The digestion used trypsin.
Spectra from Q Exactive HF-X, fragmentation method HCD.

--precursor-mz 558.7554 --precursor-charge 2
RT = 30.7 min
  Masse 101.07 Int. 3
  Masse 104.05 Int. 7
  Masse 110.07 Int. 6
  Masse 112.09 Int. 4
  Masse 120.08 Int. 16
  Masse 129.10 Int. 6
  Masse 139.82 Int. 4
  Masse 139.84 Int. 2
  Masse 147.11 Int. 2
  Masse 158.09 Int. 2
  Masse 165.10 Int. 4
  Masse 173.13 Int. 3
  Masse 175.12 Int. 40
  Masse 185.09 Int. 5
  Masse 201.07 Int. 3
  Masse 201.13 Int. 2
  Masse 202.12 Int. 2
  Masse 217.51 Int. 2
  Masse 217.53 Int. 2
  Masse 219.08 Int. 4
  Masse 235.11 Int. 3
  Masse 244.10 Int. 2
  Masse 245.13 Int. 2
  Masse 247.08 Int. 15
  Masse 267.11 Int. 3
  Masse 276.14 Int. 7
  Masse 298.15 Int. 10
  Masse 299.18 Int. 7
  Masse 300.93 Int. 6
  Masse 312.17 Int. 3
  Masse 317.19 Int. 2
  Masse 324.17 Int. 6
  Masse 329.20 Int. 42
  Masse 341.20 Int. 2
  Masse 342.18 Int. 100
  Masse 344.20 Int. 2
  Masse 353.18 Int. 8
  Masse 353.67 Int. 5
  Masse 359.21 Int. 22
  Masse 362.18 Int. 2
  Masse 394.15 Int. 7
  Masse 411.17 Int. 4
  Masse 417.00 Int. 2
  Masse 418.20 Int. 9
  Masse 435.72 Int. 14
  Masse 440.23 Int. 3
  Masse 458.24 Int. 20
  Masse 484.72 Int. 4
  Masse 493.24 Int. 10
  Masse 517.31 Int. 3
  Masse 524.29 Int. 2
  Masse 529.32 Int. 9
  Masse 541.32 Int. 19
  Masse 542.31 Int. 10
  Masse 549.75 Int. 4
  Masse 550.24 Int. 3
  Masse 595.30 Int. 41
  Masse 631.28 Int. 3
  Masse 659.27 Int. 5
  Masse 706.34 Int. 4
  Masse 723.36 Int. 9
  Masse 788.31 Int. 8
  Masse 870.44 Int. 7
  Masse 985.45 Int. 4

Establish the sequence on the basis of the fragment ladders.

The precursor at m/z 558.7554, charge 2+, has a neutral mass of 1115.496 Da.

The y ladder begins at 19.018 (water plus a proton) and is read from the C-terminus:
y1 175.12: +156.10 = R
y3 329.20: +154.08 = tentatively G + P, order unknown
y4 458.24: +129.04 = E
y5 595.30: +137.06 = H
y6 723.36: +128.06 = Q
y7 870.44: +147.08 = F
y8 985.45: +115.01 = D
Between the last y ion and the whole peptide (MH+): 131.05 = M

b fragments, read from the N-terminus, starting with one proton (1.007):
b2 247.08: +246.07 = tentatively D + M, order unknown
b3 394.15: +147.07 = F
b5 659.27: +265.12 = tentatively H + Q, order unknown
b6 788.31: +129.04 = E
From the final b ion to the whole peptide (MH+ minus water): 310.18 = a stretch that the mass alone does not identify

Putting the steps together: MDFQHE[gap 154.08]R. This is not a full sequence.

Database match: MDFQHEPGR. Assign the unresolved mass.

PG accounts for the 154.08 gap (calc. 154.074).
Total: 1115.482 Da calculated, 1115.496 Da from the precursor.

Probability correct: 0.99
Annotation: 175.12 [y1], 329.20 [y3], 458.24 [y4], 595.30 [y5], 298.15 [y5(2+)], 723.36 [y6], 362.18 [y6(2+)], 870.44 [y7], 435.72 [y7(2+)], 985.45 [y8], 493.24 [y8(2+)], 247.08 [b2], 394.15 [b3], 659.27 [b5], 788.31 [b6], 158.09 [y1-NH3], 312.17 [y3-NH3], 440.23 [y4-H2O], 706.34 [y6-NH3], 353.18 [y6-H2O(2+)], 353.67 [y6-NH3(2+)], 484.72 [y8-NH3(2+)], 219.08 [a2], 631.28 [a5], 549.75 [precursor-H2O(2+)], 550.24 [precursor-NH3(2+)], 267.11 [int. HE], 276.14 [int. FQ], 101.07 [immonium Q], 104.05 [immonium M], 110.07 [immonium H], 112.09 [immonium R-NH3], 120.08 [immonium F]